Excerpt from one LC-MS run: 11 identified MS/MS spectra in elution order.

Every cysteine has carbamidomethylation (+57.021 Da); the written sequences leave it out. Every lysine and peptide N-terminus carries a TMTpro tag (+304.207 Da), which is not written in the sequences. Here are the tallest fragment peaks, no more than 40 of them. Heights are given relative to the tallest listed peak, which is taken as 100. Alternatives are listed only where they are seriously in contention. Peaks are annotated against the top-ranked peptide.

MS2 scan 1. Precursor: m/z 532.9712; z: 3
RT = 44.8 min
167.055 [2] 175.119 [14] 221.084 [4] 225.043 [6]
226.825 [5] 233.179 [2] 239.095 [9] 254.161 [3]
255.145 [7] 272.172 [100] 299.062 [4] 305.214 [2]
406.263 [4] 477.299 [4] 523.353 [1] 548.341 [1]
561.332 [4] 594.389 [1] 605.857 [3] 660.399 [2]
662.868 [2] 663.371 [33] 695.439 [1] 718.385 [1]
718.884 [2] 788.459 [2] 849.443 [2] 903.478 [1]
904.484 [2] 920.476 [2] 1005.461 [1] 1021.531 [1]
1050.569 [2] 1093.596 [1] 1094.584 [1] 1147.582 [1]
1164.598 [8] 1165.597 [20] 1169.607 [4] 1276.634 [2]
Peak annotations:
175.119	y1+ +R
272.172	y2+ +P
406.263	b1+ +T
477.299	b2+ +A
548.341	b4++ +WK
605.857	b5++ +D
254.161	y2-H2O+
255.145	y2-NH3+
849.443	internal-WKDD
305.214	whole tag
Ranking:
1) TAWKDDPR	0.99

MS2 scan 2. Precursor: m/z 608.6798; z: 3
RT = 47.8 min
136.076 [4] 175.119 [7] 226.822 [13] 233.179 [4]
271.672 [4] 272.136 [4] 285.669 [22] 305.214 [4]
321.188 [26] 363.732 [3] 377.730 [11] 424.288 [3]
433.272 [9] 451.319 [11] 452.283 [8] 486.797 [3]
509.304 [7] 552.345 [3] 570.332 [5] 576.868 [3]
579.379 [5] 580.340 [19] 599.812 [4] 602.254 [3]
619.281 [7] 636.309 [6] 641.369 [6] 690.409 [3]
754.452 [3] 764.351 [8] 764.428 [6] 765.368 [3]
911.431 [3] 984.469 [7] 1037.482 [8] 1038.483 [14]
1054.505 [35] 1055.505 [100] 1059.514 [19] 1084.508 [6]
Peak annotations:
451.319	y1+ +K
579.379	y2+ +Q
433.272	b1+ +Q
570.332	b2+ +H
285.669	b2++
641.369	b3+ +A
321.188	b3++
754.452	b4+ +L
377.730	b4++
690.409	y3-NH3+
305.214	whole tag
Ranking:
1) QHALFSEQQK	0.99

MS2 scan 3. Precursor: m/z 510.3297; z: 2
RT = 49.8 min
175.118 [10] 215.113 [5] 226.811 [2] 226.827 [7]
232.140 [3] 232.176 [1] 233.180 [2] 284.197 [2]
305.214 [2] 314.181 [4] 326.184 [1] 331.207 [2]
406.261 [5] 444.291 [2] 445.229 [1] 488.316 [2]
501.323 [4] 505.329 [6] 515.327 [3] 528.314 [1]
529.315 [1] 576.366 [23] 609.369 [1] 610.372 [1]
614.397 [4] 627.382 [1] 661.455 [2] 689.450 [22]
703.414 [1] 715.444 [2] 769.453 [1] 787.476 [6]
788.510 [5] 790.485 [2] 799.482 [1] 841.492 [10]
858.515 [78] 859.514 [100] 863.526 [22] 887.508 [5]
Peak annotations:
175.118	y1+ +R
232.140	y2+ +G
331.207	y3+ +V
444.291	y4+ +L
515.327	y5+ +A
614.397	y6+ +V
406.261	b1+ +T
505.329	b2+ +V
576.366	b3+ +A
689.450	b4+ +L
215.113	y2-NH3+
314.181	y3-NH3+
661.455	a4+
501.323	precursor-H2O++
284.197	internal-VAL
305.214	whole tag
Ranking:
1) TVALVGR	0.99

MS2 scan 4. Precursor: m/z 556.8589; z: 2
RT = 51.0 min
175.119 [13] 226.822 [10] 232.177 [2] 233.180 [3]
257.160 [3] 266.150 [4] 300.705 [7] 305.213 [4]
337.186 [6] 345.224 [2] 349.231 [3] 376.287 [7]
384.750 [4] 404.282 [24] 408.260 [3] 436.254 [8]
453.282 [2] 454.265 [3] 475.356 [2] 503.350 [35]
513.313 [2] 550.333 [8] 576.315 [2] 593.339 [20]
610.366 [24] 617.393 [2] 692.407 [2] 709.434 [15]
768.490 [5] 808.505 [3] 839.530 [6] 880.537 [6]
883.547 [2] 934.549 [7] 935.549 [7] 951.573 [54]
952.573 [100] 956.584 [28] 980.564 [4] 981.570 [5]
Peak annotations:
175.119	y1+ +R
345.224	y3+ +AV
513.313	y5+ +PA
257.160	y5++
610.366	y6+ +P
709.434	y7+ +V
404.282	b1+ +V
503.350	b2+ +V
768.490	b5+ +PPA
839.530	b6+ +A
593.339	y6-NH3+
692.407	y7-NH3+
376.287	a1+
475.356	a2+
266.150	internal-PPA
337.186	internal-PPAA
436.254	internal-PPAAV
305.213	whole tag
Ranking:
1) VVPPAAVR	0.95

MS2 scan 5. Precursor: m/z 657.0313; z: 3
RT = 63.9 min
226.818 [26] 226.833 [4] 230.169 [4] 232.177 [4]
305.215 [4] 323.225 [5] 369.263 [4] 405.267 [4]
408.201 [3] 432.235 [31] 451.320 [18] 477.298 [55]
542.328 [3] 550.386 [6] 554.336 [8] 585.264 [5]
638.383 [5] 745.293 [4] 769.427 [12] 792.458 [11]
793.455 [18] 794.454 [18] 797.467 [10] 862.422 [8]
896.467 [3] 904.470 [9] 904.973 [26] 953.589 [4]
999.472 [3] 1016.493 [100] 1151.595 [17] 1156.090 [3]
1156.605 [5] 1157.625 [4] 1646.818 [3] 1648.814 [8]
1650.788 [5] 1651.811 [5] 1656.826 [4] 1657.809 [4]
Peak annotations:
432.235	y3+ +WAR
862.422	y7+
1016.493	y9+ +PG
369.263	b1++ +K
953.589	b3+ +TD
477.298	b3++
554.336	b5++ +PG
638.383	b7++ +PA
769.427	b9++ +FD
999.472	y9-NH3+
585.264	internal-PGPAFD
305.215	whole tag
Ranking:
1) KTDPGPAFDWAR	0.90

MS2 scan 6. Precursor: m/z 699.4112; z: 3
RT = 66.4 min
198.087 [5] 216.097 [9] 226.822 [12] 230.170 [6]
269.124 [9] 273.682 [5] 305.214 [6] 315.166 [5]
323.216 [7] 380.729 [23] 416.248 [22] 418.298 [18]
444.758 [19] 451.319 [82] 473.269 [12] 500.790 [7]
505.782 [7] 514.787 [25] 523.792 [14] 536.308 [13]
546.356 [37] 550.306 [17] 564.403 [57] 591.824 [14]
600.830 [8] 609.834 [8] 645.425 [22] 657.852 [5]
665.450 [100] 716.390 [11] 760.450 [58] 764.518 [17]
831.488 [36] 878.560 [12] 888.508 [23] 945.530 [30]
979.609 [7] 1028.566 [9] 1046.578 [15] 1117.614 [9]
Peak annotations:
451.319	y1+ +K
564.403	y2+ +L
665.450	y3+ +T
764.518	y4+ +V
878.560	y5+ +N
979.609	y6+ +T
418.298	b1+ +L
546.356	b2+ +Q
645.425	b3+ +V
760.450	b4+ +D
831.488	b5+ +A
888.508	b6+ +G
945.530	b7+ +G
1046.578	b8+ +T
1117.614	b9+ +A
1028.566	b8-H2O+
198.087	internal-TN-H2O
216.097	internal-TN
315.166	internal-TNV
305.214	whole tag
Ranking:
1) LQVDAGGTATNVTLK	0.99

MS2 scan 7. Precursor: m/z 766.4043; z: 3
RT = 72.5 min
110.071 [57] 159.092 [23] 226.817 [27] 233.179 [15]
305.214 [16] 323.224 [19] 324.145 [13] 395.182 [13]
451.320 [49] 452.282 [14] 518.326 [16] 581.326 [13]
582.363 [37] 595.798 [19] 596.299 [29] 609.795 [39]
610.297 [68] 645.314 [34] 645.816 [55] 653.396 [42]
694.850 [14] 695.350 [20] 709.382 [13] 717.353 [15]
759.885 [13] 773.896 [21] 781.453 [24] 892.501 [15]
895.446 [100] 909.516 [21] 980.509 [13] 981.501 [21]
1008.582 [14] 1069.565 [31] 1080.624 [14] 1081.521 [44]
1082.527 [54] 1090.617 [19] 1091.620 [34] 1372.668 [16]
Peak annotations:
451.320	y1+ +K
582.363	y2+ +M
653.396	y3+ +A
781.453	y4+ +Q
909.516	y5+ +Q
1008.582	y6+ +V
452.282	b1+ +F
581.326	b2+ +E
709.382	b3+ +Q
895.446	b5+ +AD
1081.521	b6+ +W
609.795	b7++ +H
645.314	b8++ +A
694.850	b9++ +V
324.145	internal-WH
395.182	internal-WHA
110.071	imm. H
159.092	imm. W
305.214	whole tag
695.350	b9++ M+1
1082.527	b6+ M+1
Ranking:
1) FEQADWHAVQQAMK	0.99

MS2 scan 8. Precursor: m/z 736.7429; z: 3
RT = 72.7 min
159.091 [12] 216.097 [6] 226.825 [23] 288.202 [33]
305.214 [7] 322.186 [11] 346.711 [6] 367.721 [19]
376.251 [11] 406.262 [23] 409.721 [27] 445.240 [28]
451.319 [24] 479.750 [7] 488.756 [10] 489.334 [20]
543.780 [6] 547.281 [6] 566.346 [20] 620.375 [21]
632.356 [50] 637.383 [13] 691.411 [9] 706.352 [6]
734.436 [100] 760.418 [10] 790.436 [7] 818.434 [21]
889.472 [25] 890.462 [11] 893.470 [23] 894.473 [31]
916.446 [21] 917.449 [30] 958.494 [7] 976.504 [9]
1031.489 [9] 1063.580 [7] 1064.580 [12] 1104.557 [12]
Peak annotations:
451.319	y1+ +K
566.346	y2+ +D
637.383	y3+ +A
734.436	y4+ +P
367.721	y4++
406.262	b1+ +T
632.356	b3+ +PE
818.434	b4+ +W
889.472	b5+ +A
976.504	b6+ +S
1104.557	b7+ +Q
893.470	y14-NH3++
958.494	b6-H2O+
790.436	a4+
216.097	internal-SQ
159.091	imm. W
305.214	whole tag
Ranking:
1) TPEWASQITGVPADK	0.99
Further peaks fit a co-eluting peptide: AIMASDLGLNPNSAGSDIR, 3+, precursor 736.05. Ions: y2+ 288.202, b2+ 489.334, y5+ 547.281, b3+ 620.375, b4+ 691.411, y9+ 916.446, b8+ 1063.580

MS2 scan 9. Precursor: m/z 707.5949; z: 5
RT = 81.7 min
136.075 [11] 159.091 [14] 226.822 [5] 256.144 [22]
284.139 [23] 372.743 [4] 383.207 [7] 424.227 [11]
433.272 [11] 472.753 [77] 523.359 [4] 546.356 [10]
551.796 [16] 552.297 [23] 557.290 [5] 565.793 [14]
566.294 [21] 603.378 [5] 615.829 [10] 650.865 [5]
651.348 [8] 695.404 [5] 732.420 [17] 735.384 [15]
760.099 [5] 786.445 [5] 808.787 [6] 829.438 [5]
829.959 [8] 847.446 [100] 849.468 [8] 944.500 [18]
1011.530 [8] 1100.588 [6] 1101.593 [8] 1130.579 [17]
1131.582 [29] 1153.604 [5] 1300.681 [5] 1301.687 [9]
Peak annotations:
372.743	y3++ +HKR
650.865	y8++
786.445	y11++ +GTI
829.959	y12++ +S
808.787	y16+++
735.384	b4+
1011.530	b6+ +LY
136.075	imm. Y
Ranking:
1) ISDDLYVFKDASGTINVDIDHKR	0.90

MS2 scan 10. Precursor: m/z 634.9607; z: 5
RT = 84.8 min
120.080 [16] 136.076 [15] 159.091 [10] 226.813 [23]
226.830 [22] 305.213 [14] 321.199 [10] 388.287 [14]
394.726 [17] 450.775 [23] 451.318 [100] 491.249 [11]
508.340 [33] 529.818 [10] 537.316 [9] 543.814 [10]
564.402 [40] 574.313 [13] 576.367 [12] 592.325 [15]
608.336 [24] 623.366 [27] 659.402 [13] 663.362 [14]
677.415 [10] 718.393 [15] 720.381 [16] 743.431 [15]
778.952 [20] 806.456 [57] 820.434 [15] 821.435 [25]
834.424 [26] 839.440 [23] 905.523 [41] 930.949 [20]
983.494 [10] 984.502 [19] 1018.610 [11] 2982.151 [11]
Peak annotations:
451.318	y1+ +K
508.340	y2+ +G
623.366	y3+ +D
839.440	y5+ +SE
718.393	y14+++
576.367	b3+ +IGT
677.415	b4+ +T
806.456	b5+ +E
905.523	b6+ +V
1018.610	b7+ +I
821.435	y5-H2O+
659.402	b4-H2O+
159.091	imm. W
305.213	whole tag
Ranking:
1) IGTTEVIPGLAEKWEVSEDGK	0.90
Further peaks fit a co-eluting peptide: EASAGNFADLLAHSDGLIK, 4+, precursor 635.10. Ions: y2+ 564.402, b3+ 592.325, b4+ 663.362, b5+ 720.381, b6+ 834.424

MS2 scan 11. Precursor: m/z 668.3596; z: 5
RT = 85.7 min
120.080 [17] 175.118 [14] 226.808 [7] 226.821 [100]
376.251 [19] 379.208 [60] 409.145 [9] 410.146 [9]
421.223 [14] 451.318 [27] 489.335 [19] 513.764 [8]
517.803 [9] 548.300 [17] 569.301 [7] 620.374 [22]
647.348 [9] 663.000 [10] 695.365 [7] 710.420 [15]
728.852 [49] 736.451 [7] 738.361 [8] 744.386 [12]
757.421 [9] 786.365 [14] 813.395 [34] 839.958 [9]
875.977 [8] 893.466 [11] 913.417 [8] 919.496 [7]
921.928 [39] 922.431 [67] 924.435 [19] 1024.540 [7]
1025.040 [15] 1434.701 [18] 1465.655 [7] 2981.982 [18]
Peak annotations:
175.118	y1+ +R
744.386	y6+
421.223	y7++ +P
710.420	y12++
839.958	y15++ +GSD
1024.540	y19++
376.251	b1+ +A
489.335	b2+ +I
620.374	b3+ +M
893.466	b6+ +ASD
1025.040	y19++ M+1
Ranking:
1) AIMASDLGLNPNSAGSDIRVPLPPLTEER	0.90

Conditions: The protease used was trypsin. Note that the instrument was Orbitrap Fusion Lumos.